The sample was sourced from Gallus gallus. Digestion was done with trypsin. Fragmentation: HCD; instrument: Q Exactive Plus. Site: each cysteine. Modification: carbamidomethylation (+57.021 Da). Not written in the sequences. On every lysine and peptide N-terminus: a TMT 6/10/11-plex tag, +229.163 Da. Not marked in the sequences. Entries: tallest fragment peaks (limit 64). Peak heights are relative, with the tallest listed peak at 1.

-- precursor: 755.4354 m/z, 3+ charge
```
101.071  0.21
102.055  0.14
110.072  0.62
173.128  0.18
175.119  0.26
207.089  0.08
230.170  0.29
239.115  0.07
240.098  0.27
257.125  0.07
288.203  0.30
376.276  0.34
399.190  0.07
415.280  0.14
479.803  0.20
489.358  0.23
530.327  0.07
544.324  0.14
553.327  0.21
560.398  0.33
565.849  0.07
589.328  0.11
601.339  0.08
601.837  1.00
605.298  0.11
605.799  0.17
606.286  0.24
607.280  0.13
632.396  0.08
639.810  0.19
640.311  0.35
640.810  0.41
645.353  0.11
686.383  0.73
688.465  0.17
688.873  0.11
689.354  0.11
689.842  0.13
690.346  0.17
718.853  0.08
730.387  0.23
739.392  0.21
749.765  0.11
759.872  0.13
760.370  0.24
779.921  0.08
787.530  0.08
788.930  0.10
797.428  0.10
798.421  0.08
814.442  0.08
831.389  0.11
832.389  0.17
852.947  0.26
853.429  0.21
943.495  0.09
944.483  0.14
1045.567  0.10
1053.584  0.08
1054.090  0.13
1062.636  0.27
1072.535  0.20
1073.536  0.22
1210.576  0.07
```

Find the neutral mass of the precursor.
First m/z − 1.00728, then × 3: 2263.284 Da.

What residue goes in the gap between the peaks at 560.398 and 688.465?
A gap of 128.067 fits glutamine (Q), residue mass 128.059.

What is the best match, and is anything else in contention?
KLEEEN[+0.9840]SSTVQALK, confident

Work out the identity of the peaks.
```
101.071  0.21 [immonium Q]
102.055  0.14 [immonium E]
110.072  0.62 [?]
173.128  0.18 [?]
175.119  0.26 [?]
207.089  0.08 [?]
230.170  0.29 [tag ion]
239.115  0.07 [?]
240.098  0.27 [?]
257.125  0.07 [?]
288.203  0.30 [?]
376.276  0.34 [y1]
399.190  0.07 [?]
415.280  0.14 [b3++]
479.803  0.20 [b4++]
489.358  0.23 [y2]
530.327  0.07 [?]
544.324  0.14 [b5++]
553.327  0.21 [?]
560.398  0.33 [y3]
565.849  0.07 [?]
589.328  0.11 [y9++]
601.339  0.08 [?]
601.837  1.00 [b6++]
605.298  0.11 [?]
605.799  0.17 [?]
606.286  0.24 [?]
607.280  0.13 [?]
632.396  0.08 [?]
639.810  0.19 [?]
640.311  0.35 [?]
640.810  0.41 [?]
645.353  0.11 [b7++]
686.383  0.73 [?]
688.465  0.17 [y4]
688.873  0.11 [b8++]
689.354  0.11 [?]
689.842  0.13 [?]
690.346  0.17 [?]
718.853  0.08 [?]
730.387  0.23 [b9-H2O++]
739.392  0.21 [b9++]
749.765  0.11 [p-NH3+++]
759.872  0.13 [?]
760.370  0.24 [?]
779.921  0.08 [b10-H2O++]
787.530  0.08 [y5]
788.930  0.10 [b10++]
797.428  0.10 [?]
798.421  0.08 [?]
814.442  0.08 [?]
831.389  0.11 [?]
832.389  0.17 [?]
852.947  0.26 [b11++]
853.429  0.21 [?]
943.495  0.09 [?]
944.483  0.14 [?]
1045.567  0.10 [?]
1053.584  0.08 [?]
1054.090  0.13 [?]
1062.636  0.27 [y8]
1072.535  0.20 [?]
1073.536  0.22 [?]
1210.576  0.07 [?]
```

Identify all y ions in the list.
y1, y2, y3, y4, y5, y8 and y9.